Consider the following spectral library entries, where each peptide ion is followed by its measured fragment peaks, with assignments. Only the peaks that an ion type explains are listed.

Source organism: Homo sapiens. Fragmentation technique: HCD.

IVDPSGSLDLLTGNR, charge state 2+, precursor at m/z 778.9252
157.099 / 3.8 [int. PS-CO];
175.121 / 7.2 [y1+];
185.094 / 15.6 [int. PS];
185.166 / 52.6 [a2+];
213.089 / 8.7 [int. DP];
213.161 / 30.0 [b2+];
300.122 / 3.6 [int. DPS];
328.189 / 30.1 [b3+];
346.186 / 11.6 [y3+];
357.144 / 3.2 [int. DPSG];
447.234 / 25.4 [y4+];
557.259 / 14.5 [int. PSGSLD];
560.319 / 28.0 [y5+];
606.328 / 11.3 [y12-H2O++];
615.332 / 100.0 [y12++];
663.842 / 11.0 [y13-H2O++];
672.845 / 26.0 [y13++];
788.430 / 36.9 [y7+];
901.516 / 28.6 [y8+];
988.554 / 20.7 [y9+];
1045.568 / 47.7 [y10+];
1132.599 / 32.4 [y11+];
1229.660 / 93.4 [y12+];
1344.687 / 46.4 [y13+]
Confidence in the match: 0.99